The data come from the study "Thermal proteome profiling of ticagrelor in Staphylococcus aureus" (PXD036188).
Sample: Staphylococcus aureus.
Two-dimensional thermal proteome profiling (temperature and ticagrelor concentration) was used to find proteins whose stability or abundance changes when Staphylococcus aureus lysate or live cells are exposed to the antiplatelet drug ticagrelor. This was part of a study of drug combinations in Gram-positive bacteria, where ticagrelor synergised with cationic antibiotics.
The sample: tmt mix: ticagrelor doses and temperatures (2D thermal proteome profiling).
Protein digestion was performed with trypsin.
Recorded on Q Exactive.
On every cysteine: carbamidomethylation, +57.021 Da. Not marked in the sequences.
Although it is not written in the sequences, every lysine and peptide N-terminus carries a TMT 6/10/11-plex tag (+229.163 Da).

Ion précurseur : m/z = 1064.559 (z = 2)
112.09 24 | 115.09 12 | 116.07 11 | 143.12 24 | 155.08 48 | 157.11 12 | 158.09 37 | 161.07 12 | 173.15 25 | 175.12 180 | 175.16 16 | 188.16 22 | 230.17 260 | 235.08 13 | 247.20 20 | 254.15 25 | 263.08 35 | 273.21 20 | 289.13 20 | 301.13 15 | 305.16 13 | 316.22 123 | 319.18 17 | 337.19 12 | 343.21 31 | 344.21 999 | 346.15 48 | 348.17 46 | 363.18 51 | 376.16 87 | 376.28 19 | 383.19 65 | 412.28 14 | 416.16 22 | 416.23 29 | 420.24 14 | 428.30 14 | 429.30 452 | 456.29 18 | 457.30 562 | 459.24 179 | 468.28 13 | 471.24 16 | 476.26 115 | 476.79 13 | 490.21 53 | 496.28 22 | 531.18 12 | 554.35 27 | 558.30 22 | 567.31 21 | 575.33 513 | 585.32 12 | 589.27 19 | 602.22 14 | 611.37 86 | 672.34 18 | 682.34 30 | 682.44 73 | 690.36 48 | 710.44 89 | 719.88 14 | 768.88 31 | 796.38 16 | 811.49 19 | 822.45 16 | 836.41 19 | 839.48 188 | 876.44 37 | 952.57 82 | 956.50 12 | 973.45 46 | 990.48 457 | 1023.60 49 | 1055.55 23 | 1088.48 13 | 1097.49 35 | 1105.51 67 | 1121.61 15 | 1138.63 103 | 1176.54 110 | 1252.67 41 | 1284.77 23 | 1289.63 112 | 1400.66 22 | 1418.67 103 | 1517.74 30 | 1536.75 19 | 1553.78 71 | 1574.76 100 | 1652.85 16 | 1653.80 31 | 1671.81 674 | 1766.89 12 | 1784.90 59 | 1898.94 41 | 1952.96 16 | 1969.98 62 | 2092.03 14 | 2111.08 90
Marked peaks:
175.12: y1
363.18: y3
476.26: y4
575.33: y5
690.36: y6
876.44: y7
990.48: y8
1105.51: y9
1176.54: y10
1289.63: y11
1418.67: y12
1517.74: y13
1574.76: y14
1671.81: y15
836.41: y15++
1784.90: y16
344.21: b1
457.30: b2
554.35: b3
611.37: b4
710.44: b5
839.48: b6
952.57: b7
1023.60: b8
1138.63: b9
1252.67: b10
1553.78: b12
1652.85: b13
157.11: y1-H2O
158.09: y1-NH3
289.13: y2-NH3
346.15: y3-NH3
459.24: y4-NH3
558.30: y5-NH3
672.34: y6-H2O
973.45: y8-NH3
1088.48: y9-NH3
1400.66: y12-H2O
1653.80: y15-H2O
1766.89: y16-H2O
822.45: b6-NH3
1121.61: b9-NH3
1536.75: b12-NH3
316.22: a1
429.30: a2
682.44: a5
811.49: a6
1055.55: precursor-H2O++
155.08: internal PG
254.15: internal PGV
301.13: internal NW
383.19: internal PGVE
416.16: internal DNW
496.28: internal PGVEI
531.18: internal DNWD
567.31: internal PGVEIA
112.09: immonium R-NH3
230.17: cleaved tag
Proposed peptide: NLPGVEIADNWDVLGMR
Conf.: confident
Chemical formula: C91[13C]4H151N24[15N]O28S
Monoisotopic mass: 2127.0986 Da
Bonds covered: 15 of 16
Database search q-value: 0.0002
Observed mass: 2127.103 Da
Order not shown by the fragments: G15-M16